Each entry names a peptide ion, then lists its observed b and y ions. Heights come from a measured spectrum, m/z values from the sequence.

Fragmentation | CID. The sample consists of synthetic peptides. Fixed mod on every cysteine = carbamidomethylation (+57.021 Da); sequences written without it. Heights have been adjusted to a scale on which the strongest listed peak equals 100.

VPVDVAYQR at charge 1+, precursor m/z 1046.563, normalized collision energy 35
411.224, int 4 = b4
466.241, int 1 = y3
510.292, int 1 = b5
537.278, int 3 = y4
581.329, int 3 = b6
636.346, int 100 = y5
744.393, int 2 = b7
751.373, int 7 = y6
850.442, int 3 = y7
872.451, int 3 = b8
947.495, int 2 = y8

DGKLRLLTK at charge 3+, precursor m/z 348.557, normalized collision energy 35
147.113, int 17 = y1
285.672, int 17 = b5^2
315.719, int 11 = y5^2
372.261, int 100 = y6^2
398.756, int 11 = b7^2
436.308, int 39 = y7^2
449.279, int 33 = b8^2
464.819, int 50 = y8^2
474.329, int 6 = y4

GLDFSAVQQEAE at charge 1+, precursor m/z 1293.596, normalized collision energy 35
476.199, int 2 = y4
520.240, int 2 = b5
591.277, int 4 = b6
604.257, int 9 = y5
690.346, int 12 = b7
703.326, int 6 = y6
774.363, int 5 = y7
818.404, int 14 = b8
861.395, int 6 = y8
946.463, int 23 = b9
1008.463, int 4 = y9
1075.505, int 100 = b10
1123.490, int 3 = y10
1146.543, int 95 = b11

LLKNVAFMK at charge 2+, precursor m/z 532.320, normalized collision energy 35
227.175, int 12 = b2
278.153, int 5 = y2
284.694, int 4 = b5^2
355.270, int 4 = b3
393.747, int 5 = b7^2
419.236, int 100 = y7^2
425.222, int 12 = y3
459.267, int 7 = b8^2
469.313, int 7 = b4
475.778, int 54 = y8^2
496.259, int 21 = y4
568.382, int 11 = b5
595.327, int 14 = y5
639.419, int 7 = b6
709.370, int 67 = y6
786.487, int 16 = b7
837.465, int 65 = y7
917.528, int 23 = b8
950.549, int 7 = y8

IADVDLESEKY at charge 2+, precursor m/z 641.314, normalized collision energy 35
182.081, int 4 = y1
185.128, int 6 = b2
300.155, int 29 = b3
310.176, int 20 = y2
328.150, int 3 = y5^2
399.224, int 16 = b4
439.219, int 9 = y3
442.206, int 3 = y7^2
514.251, int 25 = b5
526.251, int 51 = y4
549.253, int 2 = y9^2
550.777, int 40 = b10^2
584.772, int 5 = y10^2
627.335, int 36 = b6
655.293, int 23 = y5
756.377, int 39 = b7
768.377, int 28 = y6
843.409, int 6 = b8
883.404, int 82 = y7
972.452, int 44 = b9
982.473, int 24 = y8
1097.500, int 100 = y9
1100.547, int 44 = b10
1168.537, int 21 = y10

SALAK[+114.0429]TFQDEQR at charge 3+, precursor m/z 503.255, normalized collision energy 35
159.076, int 4 = b2
272.160, int 5 = b3
303.178, int 1 = y2
338.156, int 2 = y5^2
343.198, int 4 = b4
411.691, int 4 = y6^2
417.229, int 1 = b7^2
432.220, int 2 = y3
462.215, int 10 = y7^2
481.259, int 2 = b8^2
547.247, int 6 = y4
583.283, int 20 = y8^2
585.336, int 5 = b5
618.802, int 29 = y9^2
667.323, int 1 = b11^2
675.306, int 100 = y5
686.383, int 1 = b6
710.863, int 2 = y11^2
923.422, int 1 = y7

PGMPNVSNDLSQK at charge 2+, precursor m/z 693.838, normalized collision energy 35
275.171, int 2 = y2
286.122, int 14 = b3
362.203, int 6 = y3
383.175, int 3 = b4
445.733, int 1 = y8^2
475.287, int 20 = y4
497.218, int 5 = b5
502.754, int 5 = y9^2
551.280, int 42 = y10^2
590.314, int 5 = y5
596.286, int 17 = b6
616.801, int 19 = y11^2
645.311, int 2 = y12^2
683.318, int 6 = b7
704.357, int 7 = y6
791.389, int 45 = y7
797.361, int 3 = b8
890.458, int 11 = y8
912.388, int 22 = b9
1004.501, int 7 = y9
1025.472, int 6 = b10
1101.553, int 100 = y10
1112.504, int 4 = b11
1232.594, int 2 = y11
1240.563, int 8 = b12
1289.615, int 4 = y12

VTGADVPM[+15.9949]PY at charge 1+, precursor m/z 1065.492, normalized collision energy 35
426.169, int 3 = y3
523.222, int 100 = y4
543.277, int 4 = b6
622.291, int 5 = y5
787.365, int 14 = b8
865.376, int 3 = y8
884.418, int 2 = b9